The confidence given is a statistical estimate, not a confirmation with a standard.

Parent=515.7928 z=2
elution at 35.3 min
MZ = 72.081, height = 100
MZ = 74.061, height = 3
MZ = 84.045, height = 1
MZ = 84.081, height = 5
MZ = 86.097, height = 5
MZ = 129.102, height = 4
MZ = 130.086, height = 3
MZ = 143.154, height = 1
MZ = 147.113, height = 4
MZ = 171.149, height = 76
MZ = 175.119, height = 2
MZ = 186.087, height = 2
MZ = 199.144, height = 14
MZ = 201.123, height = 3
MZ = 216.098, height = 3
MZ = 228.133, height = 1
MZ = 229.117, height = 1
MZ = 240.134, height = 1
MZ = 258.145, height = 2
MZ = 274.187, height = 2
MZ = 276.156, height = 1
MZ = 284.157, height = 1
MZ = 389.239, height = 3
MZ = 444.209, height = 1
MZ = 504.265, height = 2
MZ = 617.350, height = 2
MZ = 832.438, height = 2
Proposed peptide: VVTNLDLEK
Confidence: 0.99
Modifications: none; Formula: C45H79N11O16; Precursor error: +0.4 ppm; Explained intensity: 96%; Bonds covered: 6 of 8
Fragment assignments: 72.081 -> V immonium, 74.061 -> T immonium, 84.045 -> E-H2O immonium, 84.081 -> K-NH3 immonium, 86.097 -> L/I immonium, 129.102 -> y1-H2O, 130.086 -> y1-NH3, 147.113 -> y1, 171.149 -> a2, 199.144 -> b2, 201.123 -> VT internal, 216.098 -> TN internal, 228.133 -> NL internal, 229.117 -> LD internal, 258.145 -> y2-H2O, 276.156 -> y2, 389.239 -> y3, 444.209 -> TNLD internal, 504.265 -> y4, 617.350 -> y5, 832.438 -> y7

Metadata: Organism: Priestia megaterium NBRC 15308 = ATCC 14581. Conditions of this sample: strain: NBRC 15308 (ATCC 14581). Digestion was done with trypsin. Instrument | Q Exactive.